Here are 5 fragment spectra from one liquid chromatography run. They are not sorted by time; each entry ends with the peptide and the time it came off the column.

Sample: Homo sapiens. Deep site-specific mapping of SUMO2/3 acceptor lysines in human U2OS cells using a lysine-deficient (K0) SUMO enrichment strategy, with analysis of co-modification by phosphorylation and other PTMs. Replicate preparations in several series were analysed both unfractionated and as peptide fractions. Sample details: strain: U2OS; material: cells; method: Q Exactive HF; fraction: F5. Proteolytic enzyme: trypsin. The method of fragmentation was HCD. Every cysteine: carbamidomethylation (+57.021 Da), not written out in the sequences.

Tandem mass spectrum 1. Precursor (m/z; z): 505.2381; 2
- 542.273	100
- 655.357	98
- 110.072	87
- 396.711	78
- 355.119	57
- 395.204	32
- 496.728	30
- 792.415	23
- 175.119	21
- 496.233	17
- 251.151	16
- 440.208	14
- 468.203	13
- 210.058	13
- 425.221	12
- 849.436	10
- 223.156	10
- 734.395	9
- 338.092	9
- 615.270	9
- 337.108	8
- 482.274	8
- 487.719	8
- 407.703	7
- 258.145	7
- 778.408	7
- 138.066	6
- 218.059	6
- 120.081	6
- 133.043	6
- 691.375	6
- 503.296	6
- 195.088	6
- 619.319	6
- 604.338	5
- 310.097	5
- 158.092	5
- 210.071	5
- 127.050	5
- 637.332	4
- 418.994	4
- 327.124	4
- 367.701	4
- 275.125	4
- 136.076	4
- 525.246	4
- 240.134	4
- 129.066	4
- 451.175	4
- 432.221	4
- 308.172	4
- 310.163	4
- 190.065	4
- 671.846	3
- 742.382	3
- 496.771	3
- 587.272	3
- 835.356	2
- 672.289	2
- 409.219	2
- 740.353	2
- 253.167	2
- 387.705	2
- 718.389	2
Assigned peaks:
mz,ion
175.119,y1 +R
395.204,y3 +GY
542.273,y4 +F
655.357,y5 +L
792.415,y6 +H
396.711,y6 2+
849.436,y7 +G
425.221,y7 2+
218.059,b2 +CG
355.119,b3 +H
468.203,b4 +L
615.270,b5 +F
672.289,b6 +G
835.356,b7 +Y
158.092,y1-NH3
525.246,y4-NH3
337.108,b3-H2O
133.043,a1
190.065,a2
327.124,a3
440.208,a4
496.233,precursor-H2O 2+
496.728,precursor-NH3 2+
195.088,GH internal
223.156,HL-CO internal
251.151,HL internal
308.172,GHL internal
110.072,imm. H
120.081,imm. F
136.076,imm. Y
Proposed peptide: CGHLFGYR (prob. 0.99)
Retention time: 16.9 min

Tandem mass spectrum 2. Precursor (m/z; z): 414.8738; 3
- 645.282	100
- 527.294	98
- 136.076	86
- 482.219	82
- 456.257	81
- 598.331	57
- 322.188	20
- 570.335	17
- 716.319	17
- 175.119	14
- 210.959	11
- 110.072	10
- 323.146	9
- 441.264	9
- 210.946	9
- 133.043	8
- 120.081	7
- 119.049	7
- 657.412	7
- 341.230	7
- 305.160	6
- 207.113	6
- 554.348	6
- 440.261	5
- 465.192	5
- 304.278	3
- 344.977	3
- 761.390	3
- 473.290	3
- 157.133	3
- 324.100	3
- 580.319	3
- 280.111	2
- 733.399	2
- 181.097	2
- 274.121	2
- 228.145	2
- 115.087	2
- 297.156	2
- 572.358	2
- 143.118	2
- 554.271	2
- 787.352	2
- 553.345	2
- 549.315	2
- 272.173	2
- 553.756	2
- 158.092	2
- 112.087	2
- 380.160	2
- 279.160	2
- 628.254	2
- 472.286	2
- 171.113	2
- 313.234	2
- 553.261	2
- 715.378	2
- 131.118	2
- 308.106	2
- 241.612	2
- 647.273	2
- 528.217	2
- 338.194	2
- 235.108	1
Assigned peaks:
mz,ion
175.119,y1 +R
322.188,y2 +F
482.219,y3 +C
241.612,y3 2+
645.282,y4 +Y
323.146,y4 2+
716.319,y5 +A
787.352,y6 +A
228.145,b2 +RA
341.230,b3 +L
456.257,b4 +D
527.294,b5 +A
598.331,b6 +A
761.390,b7 +Y
158.092,y1-NH3
305.160,y2-NH3
465.192,y3-NH3
628.254,y4-NH3
580.319,b6-H2O
313.234,a3
570.335,a6
733.399,a7
207.113,AY-CO internal
235.108,AY internal
280.111,CF-CO internal
308.106,CF internal
324.100,YC internal
112.087,imm. R-NH3
120.081,imm. F
133.043,imm. C(cam)
136.076,imm. Y
Proposed peptide: RALDAAYCFR (prob. 0.99)
Retention time: 23.9 min

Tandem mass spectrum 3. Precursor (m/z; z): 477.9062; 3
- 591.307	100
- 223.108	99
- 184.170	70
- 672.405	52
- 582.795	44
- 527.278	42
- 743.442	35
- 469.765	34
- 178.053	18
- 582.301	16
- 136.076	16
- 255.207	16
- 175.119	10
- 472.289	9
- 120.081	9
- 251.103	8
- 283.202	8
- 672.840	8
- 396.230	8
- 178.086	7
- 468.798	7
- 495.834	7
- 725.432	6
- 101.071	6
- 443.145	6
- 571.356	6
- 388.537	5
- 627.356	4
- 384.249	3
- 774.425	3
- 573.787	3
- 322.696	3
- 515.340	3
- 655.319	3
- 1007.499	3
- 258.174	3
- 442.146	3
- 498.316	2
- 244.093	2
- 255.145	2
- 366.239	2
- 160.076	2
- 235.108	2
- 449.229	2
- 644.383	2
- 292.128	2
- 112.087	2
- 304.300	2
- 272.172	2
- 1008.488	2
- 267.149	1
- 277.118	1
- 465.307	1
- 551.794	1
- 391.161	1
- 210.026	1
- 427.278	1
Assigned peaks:
mz,ion
175.119,y1 +R
515.340,y4 +AIR
258.174,y4 2+
644.383,y5 +E
322.696,y5 2+
396.230,y6 2+ +F
469.765,y7 2+ +F
527.278,y8 2+ +D
591.307,y9 2+ +Q
672.840,y10 2+ +Y
251.103,b2 +SY
427.278,y3-NH3
498.316,y4-NH3
627.356,y5-NH3
774.425,y6-NH3
582.301,y9-H2O 2+
582.795,y9-NH3 2+
223.108,a2
244.093,QD internal
277.118,FE internal
292.128,YQ internal
391.161,QDF internal
101.071,imm. Q
112.087,imm. R-NH3
120.081,imm. F
136.076,imm. Y
Proposed peptide: SYQDFFEAIRR (prob. 0.99)
Retention time: 43.5 min

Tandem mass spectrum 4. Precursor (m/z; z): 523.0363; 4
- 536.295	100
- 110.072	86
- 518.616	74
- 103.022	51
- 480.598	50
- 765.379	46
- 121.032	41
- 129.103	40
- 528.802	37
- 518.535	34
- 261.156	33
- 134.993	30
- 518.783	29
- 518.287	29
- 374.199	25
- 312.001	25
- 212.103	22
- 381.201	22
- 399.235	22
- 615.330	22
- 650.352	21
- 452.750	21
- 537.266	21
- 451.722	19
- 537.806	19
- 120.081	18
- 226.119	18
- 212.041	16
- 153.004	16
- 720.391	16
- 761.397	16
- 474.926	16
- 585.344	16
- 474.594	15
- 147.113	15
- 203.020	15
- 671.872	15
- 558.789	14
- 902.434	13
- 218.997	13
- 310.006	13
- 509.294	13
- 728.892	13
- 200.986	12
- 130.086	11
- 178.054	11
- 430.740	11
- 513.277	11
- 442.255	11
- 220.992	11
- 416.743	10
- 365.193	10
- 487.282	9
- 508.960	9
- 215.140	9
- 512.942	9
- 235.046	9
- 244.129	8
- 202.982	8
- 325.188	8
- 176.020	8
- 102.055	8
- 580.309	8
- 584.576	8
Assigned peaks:
mz,ion
147.113,y1 +K
261.156,y2 +N
537.266,y4 +FE
650.352,y5 +I
765.379,y6 +D
902.434,y7 +H
451.722,y7 2+
558.789,y9 2+ +TL
615.330,y10 2+ +I
671.872,y11 2+ +I
728.892,y12 2+ +N
518.616,y13 3+ +P
399.235,b3 +EIR
536.295,b4 +H
374.199,b6 2+ +PN
430.740,b7 2+ +I
487.282,b8 2+ +I
325.188,b8 3+
537.806,b9 2+ +T
442.255,b11 3+ +LH
720.391,b12 2+ +D
480.598,b12 3+
518.287,b13 3+ +I
129.103,y1-H2O
130.086,y1-NH3
244.129,y2-NH3
365.193,b6-H2O 2+
528.802,b9-H2O 2+
585.344,b10-H2O 2+
102.055,a1
215.140,a2
518.535,precursor-H2O 4+
518.783,precursor-NH3 4+
212.103,PN internal
110.072,imm. H
120.081,imm. F
Proposed peptide: EIRHPNIITLHDIFENK (prob. 0.99)
Retention time: 41.4 min

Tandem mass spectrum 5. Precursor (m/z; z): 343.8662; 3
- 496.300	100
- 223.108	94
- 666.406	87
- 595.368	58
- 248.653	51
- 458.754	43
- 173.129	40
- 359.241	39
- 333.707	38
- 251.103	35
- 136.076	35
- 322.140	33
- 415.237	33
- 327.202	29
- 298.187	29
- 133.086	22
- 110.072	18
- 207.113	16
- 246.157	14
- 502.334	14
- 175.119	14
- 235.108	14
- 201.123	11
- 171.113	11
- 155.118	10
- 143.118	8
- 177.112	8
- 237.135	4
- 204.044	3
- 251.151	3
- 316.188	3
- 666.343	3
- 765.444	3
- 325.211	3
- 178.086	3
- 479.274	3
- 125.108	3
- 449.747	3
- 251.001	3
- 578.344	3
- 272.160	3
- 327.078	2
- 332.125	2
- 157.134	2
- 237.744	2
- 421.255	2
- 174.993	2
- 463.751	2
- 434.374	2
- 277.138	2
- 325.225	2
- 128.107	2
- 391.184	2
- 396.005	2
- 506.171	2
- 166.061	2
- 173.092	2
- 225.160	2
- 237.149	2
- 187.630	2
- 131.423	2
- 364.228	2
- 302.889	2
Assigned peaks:
mz,ion
175.119,y1 +R
246.157,y2 +A
359.241,y3 +L
496.300,y4 +H
248.653,y4 2+
595.368,y5 +V
298.187,y5 2+
666.406,y6 +A
333.707,y6 2+
415.237,y7 2+ +Y
458.754,y8 2+ +S
201.123,b2 +LS
479.274,y4-NH3
578.344,y5-NH3
449.747,y8-H2O 2+
173.129,a2
143.118,AV-CO internal
171.113,AV internal
207.113,YA-CO internal
223.108,SY-CO internal
235.108,YA internal
237.135,VH internal
251.103,SY internal
251.151,HL internal
322.140,SYA internal
421.255,AVHL internal
110.072,imm. H
136.076,imm. Y
Proposed peptide: LSYAVHLAR (prob. 0.99)
Retention time: 22.0 min